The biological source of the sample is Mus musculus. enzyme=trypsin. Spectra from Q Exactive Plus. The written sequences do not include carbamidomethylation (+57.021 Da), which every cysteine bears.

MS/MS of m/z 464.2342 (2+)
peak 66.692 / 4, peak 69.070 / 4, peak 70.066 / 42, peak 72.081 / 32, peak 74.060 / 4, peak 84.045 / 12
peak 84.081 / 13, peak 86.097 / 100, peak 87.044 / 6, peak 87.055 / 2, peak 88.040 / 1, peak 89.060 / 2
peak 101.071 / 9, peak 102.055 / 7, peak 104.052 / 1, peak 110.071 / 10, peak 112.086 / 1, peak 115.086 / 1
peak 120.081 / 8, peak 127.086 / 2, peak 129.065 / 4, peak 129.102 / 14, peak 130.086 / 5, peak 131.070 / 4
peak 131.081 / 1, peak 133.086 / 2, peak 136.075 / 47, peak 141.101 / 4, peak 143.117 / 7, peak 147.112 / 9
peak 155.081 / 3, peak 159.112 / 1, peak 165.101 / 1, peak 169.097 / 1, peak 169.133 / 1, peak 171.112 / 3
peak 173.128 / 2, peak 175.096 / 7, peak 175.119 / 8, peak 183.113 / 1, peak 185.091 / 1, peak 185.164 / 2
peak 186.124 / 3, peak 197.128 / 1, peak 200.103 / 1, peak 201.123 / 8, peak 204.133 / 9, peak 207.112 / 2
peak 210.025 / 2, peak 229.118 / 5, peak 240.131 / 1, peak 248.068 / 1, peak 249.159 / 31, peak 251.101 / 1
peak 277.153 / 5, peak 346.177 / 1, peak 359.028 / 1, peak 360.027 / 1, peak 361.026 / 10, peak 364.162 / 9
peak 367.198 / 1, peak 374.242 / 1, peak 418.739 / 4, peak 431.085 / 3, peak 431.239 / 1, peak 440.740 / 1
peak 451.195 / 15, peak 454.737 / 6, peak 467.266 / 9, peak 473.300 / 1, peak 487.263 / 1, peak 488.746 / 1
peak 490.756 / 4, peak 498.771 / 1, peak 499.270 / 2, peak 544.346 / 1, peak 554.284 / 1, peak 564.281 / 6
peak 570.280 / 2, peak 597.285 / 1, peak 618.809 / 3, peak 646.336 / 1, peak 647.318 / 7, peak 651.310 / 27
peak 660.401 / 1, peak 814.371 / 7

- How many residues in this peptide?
  It has 8 residues.

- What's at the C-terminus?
  K, lysine.

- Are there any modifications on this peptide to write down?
  No modification to report.

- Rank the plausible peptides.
  IYSLSCGK (prob. 0.99)

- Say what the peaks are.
  84.081 (imm(K-NH3)), 86.097 (imm(L/I)), 129.102 (y1-H2O), 130.086 (y1-NH3), 136.075 (imm(Y)), 147.112 (y1), 173.128 (internal-SL-CO), 183.113 (internal-SL-H2O), 186.124 (y2-H2O), 201.123 (internal-SL), 204.133 (y2), 248.068 (internal-SC), 249.159 (a2), 251.101 (internal-YS), 277.153 (b2), 346.177 (b3-H2O), 364.162 (y3), 451.195 (y4), 564.281 (y5), 651.310 (y6), 814.371 (y7)

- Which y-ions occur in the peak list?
  y1, y2, y3, y4, y5, y6 and y7.

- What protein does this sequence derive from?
  Nucleolar protein 10 (Nol10, Q5RJG1), residues 11 to 18.

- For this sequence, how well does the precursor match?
  Compared with the calculated m/z (464.2339), the error amounts to +0.7 ppm.